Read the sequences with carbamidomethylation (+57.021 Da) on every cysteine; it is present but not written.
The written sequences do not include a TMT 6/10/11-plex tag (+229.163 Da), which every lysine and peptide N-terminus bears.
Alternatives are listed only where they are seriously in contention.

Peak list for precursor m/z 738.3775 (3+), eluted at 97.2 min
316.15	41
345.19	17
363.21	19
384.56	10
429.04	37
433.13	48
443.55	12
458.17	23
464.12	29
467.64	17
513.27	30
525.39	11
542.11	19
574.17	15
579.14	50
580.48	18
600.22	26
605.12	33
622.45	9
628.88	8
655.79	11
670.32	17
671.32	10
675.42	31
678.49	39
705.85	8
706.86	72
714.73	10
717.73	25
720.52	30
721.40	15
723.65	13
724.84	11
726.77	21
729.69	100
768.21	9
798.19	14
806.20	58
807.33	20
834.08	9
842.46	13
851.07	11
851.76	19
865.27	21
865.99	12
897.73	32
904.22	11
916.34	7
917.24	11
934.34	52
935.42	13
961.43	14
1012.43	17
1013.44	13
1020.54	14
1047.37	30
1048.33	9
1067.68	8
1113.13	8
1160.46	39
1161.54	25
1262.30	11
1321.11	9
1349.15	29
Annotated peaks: 433.13: y8(2+), 316.15: a1, 513.27: y4, 600.22: y5, 865.27: y8, 574.17: b10(2+), 723.65: b13(2+), 525.39: y10-18(2+), 655.79: y12(2+), 851.07: b16(2+), 622.45: b11-18(2+), 768.21: y7, 705.85: y13(2+), 1067.68: y10
ID: NSAGGTSVGWDSPPASPLQR
Confidence in the match: 99%
Runners-up: n/a
Matched intensity: 18% | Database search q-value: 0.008 | Protein: Alpha-1-syntrophin (Snta1, Q61234)

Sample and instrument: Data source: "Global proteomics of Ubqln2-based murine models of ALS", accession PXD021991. The study covers Homo sapiens and Mus musculus. Experimental condition: material: hippocampus; tmt channels: Ubqln2 knockout and wild type littermates mixed; method: TMT10-plex SPS-MS3, Orbitrap Fusion; fraction: 11. Digestion enzyme: trypsin. Acquired with CID fragmentation. The fragment scans are low resolution (about ±0.5 m/z).